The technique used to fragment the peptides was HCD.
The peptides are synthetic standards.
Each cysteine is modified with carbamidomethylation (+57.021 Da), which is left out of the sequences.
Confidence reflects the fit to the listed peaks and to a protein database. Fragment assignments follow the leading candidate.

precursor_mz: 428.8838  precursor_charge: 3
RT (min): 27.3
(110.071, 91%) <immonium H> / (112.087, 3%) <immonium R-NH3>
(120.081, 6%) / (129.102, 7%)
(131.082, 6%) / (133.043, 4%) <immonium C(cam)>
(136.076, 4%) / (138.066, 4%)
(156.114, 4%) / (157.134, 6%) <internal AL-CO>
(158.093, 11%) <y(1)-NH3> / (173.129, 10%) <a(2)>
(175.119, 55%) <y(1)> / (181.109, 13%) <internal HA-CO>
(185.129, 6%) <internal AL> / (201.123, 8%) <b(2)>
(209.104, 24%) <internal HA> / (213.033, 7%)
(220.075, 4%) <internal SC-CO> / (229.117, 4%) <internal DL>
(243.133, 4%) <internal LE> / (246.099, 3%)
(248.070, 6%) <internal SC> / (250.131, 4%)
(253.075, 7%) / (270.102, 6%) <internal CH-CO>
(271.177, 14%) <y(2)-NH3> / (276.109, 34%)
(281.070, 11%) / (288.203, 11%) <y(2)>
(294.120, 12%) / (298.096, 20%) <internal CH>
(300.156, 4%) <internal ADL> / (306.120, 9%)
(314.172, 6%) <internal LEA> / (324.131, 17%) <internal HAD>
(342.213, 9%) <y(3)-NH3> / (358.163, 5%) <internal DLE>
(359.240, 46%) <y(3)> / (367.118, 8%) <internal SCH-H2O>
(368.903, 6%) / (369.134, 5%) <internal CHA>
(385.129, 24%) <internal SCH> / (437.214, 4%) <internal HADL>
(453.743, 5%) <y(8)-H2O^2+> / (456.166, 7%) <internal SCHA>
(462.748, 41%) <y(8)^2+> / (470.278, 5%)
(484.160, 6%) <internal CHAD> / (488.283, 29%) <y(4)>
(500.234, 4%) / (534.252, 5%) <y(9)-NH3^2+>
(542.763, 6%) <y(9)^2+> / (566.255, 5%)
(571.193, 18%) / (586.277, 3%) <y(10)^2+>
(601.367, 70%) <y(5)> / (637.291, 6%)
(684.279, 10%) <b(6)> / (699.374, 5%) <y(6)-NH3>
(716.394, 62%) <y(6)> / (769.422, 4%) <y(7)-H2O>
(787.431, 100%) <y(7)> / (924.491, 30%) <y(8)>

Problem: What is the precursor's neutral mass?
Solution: 1283.630 Da, which is the difference m/z − 1.00728 multiplied by 3.

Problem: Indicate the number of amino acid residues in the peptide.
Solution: 11 amino acid residues.

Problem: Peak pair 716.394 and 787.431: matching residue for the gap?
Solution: Here the gap is 71.037, a match for alanine (A) with its residue mass of 71.037.

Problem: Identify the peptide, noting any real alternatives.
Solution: ISCHADLEALR
Confidence in the match: confident
Other possibilities: none

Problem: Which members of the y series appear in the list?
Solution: y1, y2, y3, y4, y5, y6, y7, y8, y9 and y10.